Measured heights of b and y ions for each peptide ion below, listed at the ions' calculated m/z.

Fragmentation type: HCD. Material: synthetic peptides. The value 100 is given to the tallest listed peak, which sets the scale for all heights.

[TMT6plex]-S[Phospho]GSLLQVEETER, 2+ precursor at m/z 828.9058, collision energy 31
[175.12,100] "y1"
[304.16,14] "y2"
[397.17,31] "b1"
[405.21,40] "y3"
[534.25,38] "y4"
[541.22,7] "b3"
[654.31,15] "b4"
[663.29,21] "y5"
[762.36,21] "y6"
[767.39,23] "b5"
[890.42,22] "y7"
[895.45,15] "b6"
[994.52,6] "b7"
[1003.51,21] "y8"
[1116.59,11] "y9"
[1203.62,5] "y10"
[1260.64,22] "y11"

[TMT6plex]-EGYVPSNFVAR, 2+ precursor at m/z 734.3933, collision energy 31
[175.12,39] "y1"
[246.16,6] "y2"
[345.22,2] "y3"
[359.21,39] "b1"
[416.23,25] "b2"
[579.30,46] "b3"
[678.37,100] "b4"
[693.37,2] "y6"
[790.42,74] "y7"
[862.45,4] "b6"
[889.49,21] "y8"
[976.49,22] "b7"
[1052.55,10] "y9"
[1109.57,48] "y10"
[1123.56,19] "b8"
[1222.63,15] "b9"
[1293.67,19] "b10"

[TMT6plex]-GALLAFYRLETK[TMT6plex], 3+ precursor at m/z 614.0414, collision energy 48
[120.08,75] "imm. F"
[287.19,28] "b1"
[358.23,67] "b2"
[376.28,38] "y1"
[471.31,100] "b3"
[477.32,38] "y2"
[519.81,3] "y6 2+"
[561.34,6] "b8 2+"
[584.40,95] "b4"
[606.37,28] "y3"
[628.86,3] "y8 2+"
[655.43,92] "b5"
[682.40,3] "b10 2+"
[685.41,3] "y9 2+"
[719.45,25] "y4"
[741.95,7] "y10 2+"
[802.50,22] "b6"
[965.57,6] "b7"
[1256.72,3] "y8"

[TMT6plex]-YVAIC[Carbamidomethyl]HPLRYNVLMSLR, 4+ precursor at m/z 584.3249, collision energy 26
[175.12,4] "y1"
[375.24,3] "y3"
[487.26,10] "b6 2+"
[492.30,4] "b2"
[500.28,4] "y12 3+"
[506.28,13] "y4"
[539.62,4] "b11 3+"
[553.63,5] "y13 3+"
[563.34,21] "b3"
[572.65,8] "b12 3+"
[576.32,3] "y9 2+"
[610.34,4] "b13 3+"
[619.36,9] "y5"
[632.86,4] "y10 2+"
[676.42,22] "b4"
[681.39,100] "y11 2+"
[749.92,21] "y12 2+"
[808.93,5] "b11 2+"
[829.93,15] "y13 2+"
[836.45,23] "b5"
[858.47,8] "b12 2+"

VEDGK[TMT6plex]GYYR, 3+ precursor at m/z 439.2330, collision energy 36
[175.12,53] "y1"
[229.12,13] "b2"
[338.18,9] "y2"
[458.27,5] "y5 2+"
[486.78,99] "y6 2+"
[501.25,5] "y3"
[544.29,100] "y7 2+"
[558.27,18] "y4"
[608.81,75] "y8 2+"

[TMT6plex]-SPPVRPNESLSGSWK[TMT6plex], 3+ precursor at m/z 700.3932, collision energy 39
[317.20,100] "b1"
[376.28,55] "y1"
[383.74,25] "b5 2+"
[414.26,7] "b2"
[489.29,5] "b7 2+"
[553.81,12] "b8 2+"
[562.36,29] "y2"
[597.33,11] "b9 2+"
[610.38,24] "b4"
[649.39,17] "y3"
[653.87,6] "b10 2+"
[667.35,3] "y10 2+"
[697.39,7] "b11 2+"
[706.41,37] "y4"
[725.90,10] "b12 2+"
[766.48,4] "b5"
[769.41,13] "b13 2+"
[793.44,50] "y5"
[843.46,13] "y13 2+"
[862.45,7] "b14 2+"
[891.99,99] "y14 2+"
[906.52,14] "y6"
[993.56,19] "y7"
[1106.62,3] "b8"
[1122.60,5] "y8"
[1236.64,2] "y9"
[1333.69,12] "y10"
[1537.82,2] "b13"

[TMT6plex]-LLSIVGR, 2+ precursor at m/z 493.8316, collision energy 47
[175.12,71] "y1"
[232.14,17] "y2"
[331.21,15] "y3"
[343.25,55] "b1"
[444.29,6] "y4"
[456.34,47] "b2"
[531.32,15] "y5"
[543.37,100] "b3"
[644.41,13] "y6"
[656.45,15] "b4"
[755.52,1] "b5"

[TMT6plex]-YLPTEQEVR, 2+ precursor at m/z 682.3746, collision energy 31
[175.12,36] "y1"
[274.19,81] "y2"
[393.23,60] "b1"
[403.23,1] "y3"
[429.72,1] "y7 2+"
[506.32,93] "b2"
[531.29,33] "y4"
[704.42,15] "b4"
[761.38,2] "y6"
[833.46,39] "b5"
[858.43,100] "y7"
[961.52,14] "b6"
[971.52,42] "y8"
[1090.56,75] "b7"
[1189.63,22] "b8"

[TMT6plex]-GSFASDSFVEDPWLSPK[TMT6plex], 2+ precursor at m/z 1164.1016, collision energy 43
[287.19,16] "b1"
[374.22,26] "b2"
[376.28,38] "y1"
[473.33,100] "y2"
[521.29,27] "b3"
[560.36,23] "y3"
[592.33,23] "b4"
[673.44,7] "y4"
[679.36,10] "b5"
[794.39,49] "b6"
[881.42,33] "b7"
[956.58,12] "y6"
[1028.49,24] "b8"
[1127.56,8] "b9"
[1371.63,20] "b11"

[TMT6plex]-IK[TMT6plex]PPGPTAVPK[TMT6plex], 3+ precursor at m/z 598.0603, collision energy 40
[237.17,5] "y2 2+"
[343.25,15] "b1"
[350.76,25] "b2 2+"
[376.28,13] "y1"
[399.29,8] "b3 2+"
[473.33,100] "y2"
[476.32,23] "b5 2+"
[498.31,2] "y8 2+"
[524.85,1] "b6 2+"
[546.83,21] "y9 2+"
[572.40,7] "y3"
[575.37,23] "b7 2+"
[610.89,24] "b8 2+"
[643.43,4] "y4"
[660.43,7] "b9 2+"
[700.51,12] "b2"
[725.46,4] "y10 2+"
[744.48,2] "y5"
[797.56,1] "b3"
[841.53,3] "y6"
[898.56,2] "y7"
[951.64,2] "b5"
[995.61,3] "y8"
[1092.66,5] "y9"
[1220.78,1] "b8"

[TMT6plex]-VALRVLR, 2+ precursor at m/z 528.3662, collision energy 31
[175.12,100] "y1"
[288.20,5] "y2"
[329.24,30] "b1"
[335.23,11] "b4 2+"
[384.77,6] "b5 2+"
[387.27,11] "y3"
[400.28,14] "b2"
[441.31,17] "b6 2+"
[513.36,11] "b3"
[656.46,6] "y5"
[669.46,12] "b4"
[727.49,30] "y6"
[768.53,9] "b5"
[881.61,64] "b6"

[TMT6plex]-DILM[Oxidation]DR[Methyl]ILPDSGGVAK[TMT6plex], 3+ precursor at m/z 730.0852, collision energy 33
[345.20,21] "b1"
[376.28,29] "y1"
[447.31,18] "y2"
[458.28,10] "b2"
[480.27,23] "y8 2+"
[502.28,13] "b6 2+"
[536.81,10] "y9 2+"
[571.37,9] "b3"
[615.36,9] "b8 2+"
[660.42,11] "y5"
[678.41,56] "y11 2+"
[718.40,11] "b4"
[721.40,100] "b10 2+"
[747.46,98] "y6"
[833.43,16] "b5"
[862.48,12] "y7"
[871.47,10] "b14 2+"
[906.99,10] "b15 2+"
[922.53,14] "y15 2+"
[959.54,42] "y8"
[1072.62,8] "y9"
[1116.63,10] "b7"